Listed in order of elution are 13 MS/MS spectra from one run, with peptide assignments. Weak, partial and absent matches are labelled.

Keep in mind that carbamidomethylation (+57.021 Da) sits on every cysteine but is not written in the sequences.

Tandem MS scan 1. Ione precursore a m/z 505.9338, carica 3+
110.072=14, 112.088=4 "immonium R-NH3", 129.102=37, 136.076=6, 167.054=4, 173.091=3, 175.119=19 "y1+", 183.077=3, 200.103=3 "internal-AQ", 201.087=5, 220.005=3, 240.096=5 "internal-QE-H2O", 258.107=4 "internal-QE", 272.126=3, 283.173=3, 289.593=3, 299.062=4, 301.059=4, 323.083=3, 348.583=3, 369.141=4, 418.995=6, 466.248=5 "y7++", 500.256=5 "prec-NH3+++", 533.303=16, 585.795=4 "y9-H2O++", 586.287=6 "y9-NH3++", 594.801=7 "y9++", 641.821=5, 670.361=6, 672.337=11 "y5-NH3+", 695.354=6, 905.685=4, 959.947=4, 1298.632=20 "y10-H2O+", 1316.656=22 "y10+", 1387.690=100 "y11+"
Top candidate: KAQQELEEQTRR (prob. 85%); none of these (prob. 15%)
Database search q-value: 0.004

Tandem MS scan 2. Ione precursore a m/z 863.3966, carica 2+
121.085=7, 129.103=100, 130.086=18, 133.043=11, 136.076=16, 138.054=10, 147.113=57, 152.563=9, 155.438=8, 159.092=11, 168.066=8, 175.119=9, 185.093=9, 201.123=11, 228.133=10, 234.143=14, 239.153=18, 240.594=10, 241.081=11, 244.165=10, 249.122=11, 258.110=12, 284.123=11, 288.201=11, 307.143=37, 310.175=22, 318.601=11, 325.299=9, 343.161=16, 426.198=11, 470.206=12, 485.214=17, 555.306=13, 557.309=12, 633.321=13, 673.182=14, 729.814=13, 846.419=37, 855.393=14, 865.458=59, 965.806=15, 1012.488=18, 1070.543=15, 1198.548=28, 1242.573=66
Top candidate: no reliable match

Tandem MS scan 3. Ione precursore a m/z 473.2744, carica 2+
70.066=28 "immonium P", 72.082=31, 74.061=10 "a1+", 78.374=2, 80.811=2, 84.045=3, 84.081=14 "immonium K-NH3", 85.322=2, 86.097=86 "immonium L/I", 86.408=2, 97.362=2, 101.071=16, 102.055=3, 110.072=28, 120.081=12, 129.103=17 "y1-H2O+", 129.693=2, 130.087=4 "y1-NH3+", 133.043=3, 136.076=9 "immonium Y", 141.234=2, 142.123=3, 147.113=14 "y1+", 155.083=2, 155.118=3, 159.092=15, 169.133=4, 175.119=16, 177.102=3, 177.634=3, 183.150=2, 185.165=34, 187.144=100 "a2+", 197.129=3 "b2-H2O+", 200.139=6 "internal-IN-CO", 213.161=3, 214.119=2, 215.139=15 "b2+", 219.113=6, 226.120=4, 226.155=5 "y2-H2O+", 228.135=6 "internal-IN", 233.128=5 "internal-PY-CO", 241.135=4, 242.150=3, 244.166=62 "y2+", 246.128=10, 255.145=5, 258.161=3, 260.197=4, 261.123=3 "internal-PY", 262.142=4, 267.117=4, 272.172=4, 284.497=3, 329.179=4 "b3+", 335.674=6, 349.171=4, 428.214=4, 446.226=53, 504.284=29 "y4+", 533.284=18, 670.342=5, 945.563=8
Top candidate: TINIPYPK (prob. 70%); none of these (prob. 30%)

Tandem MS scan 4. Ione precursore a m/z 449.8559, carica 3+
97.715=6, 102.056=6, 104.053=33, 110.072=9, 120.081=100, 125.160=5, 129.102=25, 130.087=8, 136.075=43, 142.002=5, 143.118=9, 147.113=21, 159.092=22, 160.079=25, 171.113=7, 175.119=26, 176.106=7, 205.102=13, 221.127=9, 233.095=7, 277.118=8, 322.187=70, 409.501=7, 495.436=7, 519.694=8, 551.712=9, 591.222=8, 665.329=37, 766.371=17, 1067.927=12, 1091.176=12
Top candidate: no peptide assigned

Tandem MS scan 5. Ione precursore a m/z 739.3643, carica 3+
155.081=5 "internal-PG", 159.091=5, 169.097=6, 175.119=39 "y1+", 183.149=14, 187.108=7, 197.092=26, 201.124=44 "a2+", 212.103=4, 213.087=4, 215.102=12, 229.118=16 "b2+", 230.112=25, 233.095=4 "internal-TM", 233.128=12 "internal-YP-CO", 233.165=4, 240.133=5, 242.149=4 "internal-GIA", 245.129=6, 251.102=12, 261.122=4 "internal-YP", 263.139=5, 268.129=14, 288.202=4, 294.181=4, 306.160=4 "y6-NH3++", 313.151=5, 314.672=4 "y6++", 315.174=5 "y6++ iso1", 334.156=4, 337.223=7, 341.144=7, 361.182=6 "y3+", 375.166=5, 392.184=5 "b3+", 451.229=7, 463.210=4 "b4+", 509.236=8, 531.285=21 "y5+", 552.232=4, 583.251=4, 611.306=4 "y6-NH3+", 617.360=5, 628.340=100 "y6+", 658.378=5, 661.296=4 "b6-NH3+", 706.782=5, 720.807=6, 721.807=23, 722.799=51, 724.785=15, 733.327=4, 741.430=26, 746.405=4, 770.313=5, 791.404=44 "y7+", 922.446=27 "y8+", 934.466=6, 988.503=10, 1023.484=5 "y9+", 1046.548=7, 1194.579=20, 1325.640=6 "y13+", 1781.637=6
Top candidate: DLYANTVLSGGTTMYPGIADR with an M+1 precursor (prob. 90%)

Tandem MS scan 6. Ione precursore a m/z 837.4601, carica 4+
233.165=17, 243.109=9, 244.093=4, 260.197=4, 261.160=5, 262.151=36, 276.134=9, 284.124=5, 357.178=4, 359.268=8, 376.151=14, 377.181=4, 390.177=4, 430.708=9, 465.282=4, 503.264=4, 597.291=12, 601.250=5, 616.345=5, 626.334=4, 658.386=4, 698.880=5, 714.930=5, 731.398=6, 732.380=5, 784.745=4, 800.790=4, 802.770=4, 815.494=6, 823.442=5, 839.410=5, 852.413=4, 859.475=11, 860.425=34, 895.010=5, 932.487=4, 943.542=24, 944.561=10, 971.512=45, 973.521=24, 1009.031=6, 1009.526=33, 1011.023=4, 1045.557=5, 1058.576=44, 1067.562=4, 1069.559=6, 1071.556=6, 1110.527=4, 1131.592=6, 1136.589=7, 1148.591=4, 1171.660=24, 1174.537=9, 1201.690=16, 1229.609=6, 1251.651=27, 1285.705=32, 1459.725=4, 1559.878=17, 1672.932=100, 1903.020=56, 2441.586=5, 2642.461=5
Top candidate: unknown

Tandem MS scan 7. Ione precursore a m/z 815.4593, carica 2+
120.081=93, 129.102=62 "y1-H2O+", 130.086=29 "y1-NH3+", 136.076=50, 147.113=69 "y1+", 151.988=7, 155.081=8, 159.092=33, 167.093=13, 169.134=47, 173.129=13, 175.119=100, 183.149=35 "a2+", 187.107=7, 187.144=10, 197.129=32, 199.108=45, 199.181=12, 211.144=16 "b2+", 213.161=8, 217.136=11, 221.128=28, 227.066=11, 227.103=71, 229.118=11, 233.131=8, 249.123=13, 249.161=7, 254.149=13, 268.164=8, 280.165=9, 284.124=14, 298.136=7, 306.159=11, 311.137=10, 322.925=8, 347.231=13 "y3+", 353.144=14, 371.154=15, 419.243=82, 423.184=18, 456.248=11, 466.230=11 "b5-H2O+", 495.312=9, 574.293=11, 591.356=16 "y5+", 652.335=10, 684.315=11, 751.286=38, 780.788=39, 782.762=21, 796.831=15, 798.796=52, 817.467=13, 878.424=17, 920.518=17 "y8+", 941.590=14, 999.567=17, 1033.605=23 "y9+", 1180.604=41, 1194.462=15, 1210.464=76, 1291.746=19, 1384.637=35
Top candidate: IPEGSILTLDMLTVK (prob. 85%); none of these (prob. 15%)
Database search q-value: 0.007

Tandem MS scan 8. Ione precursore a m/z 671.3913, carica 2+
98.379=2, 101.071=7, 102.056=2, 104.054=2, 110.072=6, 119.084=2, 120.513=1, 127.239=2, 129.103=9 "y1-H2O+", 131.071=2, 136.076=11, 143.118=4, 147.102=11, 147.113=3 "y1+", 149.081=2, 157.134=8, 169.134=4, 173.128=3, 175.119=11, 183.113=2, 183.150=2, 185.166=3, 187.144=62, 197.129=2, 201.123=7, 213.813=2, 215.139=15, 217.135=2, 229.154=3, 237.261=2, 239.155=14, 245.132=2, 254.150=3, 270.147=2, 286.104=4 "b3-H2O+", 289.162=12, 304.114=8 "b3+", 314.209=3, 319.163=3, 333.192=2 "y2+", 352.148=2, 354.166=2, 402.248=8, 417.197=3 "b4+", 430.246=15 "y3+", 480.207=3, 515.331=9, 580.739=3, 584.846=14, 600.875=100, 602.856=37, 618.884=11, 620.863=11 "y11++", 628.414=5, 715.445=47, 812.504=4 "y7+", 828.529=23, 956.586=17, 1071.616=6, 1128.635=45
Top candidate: TSDLIVLGLPWK (prob. 75%); none of these (prob. 25%)
Likely co-fragmented peptide: TLGDQLSLLLGGR [z=2] - y1+ 175.119, b2+ 215.139, y3+ 289.162, y4+ 402.248, y5+ 515.331, y6+ 628.414, y7+ 715.445, y8+ 828.529, y9+ 956.586, y10+ 1071.616, y11+ 1128.635

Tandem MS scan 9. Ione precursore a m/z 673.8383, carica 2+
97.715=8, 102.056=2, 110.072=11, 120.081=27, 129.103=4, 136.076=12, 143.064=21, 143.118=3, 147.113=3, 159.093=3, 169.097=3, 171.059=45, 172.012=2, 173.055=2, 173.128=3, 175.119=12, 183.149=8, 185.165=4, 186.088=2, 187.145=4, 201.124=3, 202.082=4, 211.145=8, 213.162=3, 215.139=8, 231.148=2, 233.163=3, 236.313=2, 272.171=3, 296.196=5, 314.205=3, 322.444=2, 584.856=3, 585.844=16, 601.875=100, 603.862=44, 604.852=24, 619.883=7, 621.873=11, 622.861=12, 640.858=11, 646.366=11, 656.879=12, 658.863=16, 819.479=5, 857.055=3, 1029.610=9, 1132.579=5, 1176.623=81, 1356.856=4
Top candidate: no confident match

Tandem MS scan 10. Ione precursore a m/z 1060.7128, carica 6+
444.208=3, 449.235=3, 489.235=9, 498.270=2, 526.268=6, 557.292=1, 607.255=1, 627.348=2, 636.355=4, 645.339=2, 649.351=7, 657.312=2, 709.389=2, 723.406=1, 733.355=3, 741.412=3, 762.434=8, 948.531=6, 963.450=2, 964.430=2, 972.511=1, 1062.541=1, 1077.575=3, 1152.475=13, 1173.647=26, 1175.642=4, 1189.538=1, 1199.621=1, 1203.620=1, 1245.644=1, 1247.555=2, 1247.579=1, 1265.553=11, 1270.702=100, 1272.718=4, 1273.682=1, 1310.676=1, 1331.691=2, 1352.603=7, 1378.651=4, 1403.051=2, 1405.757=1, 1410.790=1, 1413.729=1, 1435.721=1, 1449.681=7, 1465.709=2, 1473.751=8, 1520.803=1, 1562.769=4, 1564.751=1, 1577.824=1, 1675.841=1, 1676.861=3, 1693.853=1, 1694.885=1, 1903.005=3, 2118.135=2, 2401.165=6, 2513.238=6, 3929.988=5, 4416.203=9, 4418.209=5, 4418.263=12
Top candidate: no peptide assigned

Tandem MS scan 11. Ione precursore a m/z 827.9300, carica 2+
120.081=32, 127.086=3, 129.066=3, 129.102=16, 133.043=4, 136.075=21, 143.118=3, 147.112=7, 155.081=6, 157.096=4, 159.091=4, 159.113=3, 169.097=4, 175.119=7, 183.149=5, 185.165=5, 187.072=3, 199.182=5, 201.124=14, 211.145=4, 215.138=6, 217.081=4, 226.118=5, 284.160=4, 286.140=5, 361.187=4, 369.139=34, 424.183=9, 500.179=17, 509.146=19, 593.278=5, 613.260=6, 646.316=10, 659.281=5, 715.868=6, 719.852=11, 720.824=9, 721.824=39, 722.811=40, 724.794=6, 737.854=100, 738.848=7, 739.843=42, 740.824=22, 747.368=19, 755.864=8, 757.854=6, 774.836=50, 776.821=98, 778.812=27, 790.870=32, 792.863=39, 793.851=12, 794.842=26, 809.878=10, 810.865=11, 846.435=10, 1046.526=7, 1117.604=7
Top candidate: unidentified

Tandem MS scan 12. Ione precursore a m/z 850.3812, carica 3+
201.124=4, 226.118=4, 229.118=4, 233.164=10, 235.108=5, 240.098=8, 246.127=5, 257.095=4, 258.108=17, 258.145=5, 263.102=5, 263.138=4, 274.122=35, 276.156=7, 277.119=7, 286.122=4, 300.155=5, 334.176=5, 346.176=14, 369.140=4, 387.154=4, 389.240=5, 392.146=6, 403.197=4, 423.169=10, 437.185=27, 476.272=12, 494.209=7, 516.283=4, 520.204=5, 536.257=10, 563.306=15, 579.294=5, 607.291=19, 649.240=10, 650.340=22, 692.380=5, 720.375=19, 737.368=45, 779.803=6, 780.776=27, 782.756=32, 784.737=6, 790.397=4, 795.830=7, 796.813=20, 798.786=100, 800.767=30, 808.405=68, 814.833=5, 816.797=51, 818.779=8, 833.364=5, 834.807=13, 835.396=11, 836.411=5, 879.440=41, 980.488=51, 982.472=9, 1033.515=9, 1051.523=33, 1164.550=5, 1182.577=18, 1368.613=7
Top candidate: no peptide assigned
Some peaks fit a peptide that may have been co-isolated: LCYVALDFEQEMATAASSSSLEK [z=3] - b2+ 274.122, y2+ 276.156, y3+ 389.240, b3+ 437.185, y4+ 476.272, b4+ 536.257, y5+ 563.306, b5+ 607.291, y6+ 650.340, b6+ 720.375, y7+ 737.368, y8+ 808.405, b7+ 835.396, y9+ 879.440, y10+ 980.488, b8+ 982.472, y11+ 1051.523, b11+ 1368.613

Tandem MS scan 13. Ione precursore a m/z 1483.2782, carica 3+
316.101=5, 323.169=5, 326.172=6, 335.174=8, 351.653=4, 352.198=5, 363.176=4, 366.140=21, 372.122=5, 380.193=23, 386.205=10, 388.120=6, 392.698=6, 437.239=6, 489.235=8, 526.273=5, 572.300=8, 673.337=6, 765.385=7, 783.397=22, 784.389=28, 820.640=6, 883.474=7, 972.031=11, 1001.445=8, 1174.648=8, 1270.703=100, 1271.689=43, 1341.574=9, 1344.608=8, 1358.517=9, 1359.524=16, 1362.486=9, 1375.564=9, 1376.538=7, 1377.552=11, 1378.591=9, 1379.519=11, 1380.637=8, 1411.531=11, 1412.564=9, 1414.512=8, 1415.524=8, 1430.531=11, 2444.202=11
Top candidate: unassigned

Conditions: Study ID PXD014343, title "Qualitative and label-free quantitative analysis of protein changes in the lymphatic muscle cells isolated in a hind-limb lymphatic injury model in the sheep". This sample is of Ovis aries origin. In a sheep model of lymphatic injury, one of two parallel hind-limb lymphatic collecting vessels was ligated while the contralateral limb served as internal control. Lymphatic muscle cells were grown out from remodeled and control vessels, pooled by leg of origin across three sheep, and compared by label-free bottom-up proteomics to assess mitochondrial dysfunction and oxidative stress. Recorded for this sample: material: primary lymphatic muscle cells (cultured); medium: DMEM high glucose with 10% fetal bovine serum; pooling: cells pooled from three sheep by leg of origin. The proteins underwent trypsin digestion. These spectra were measured on Q Exactive.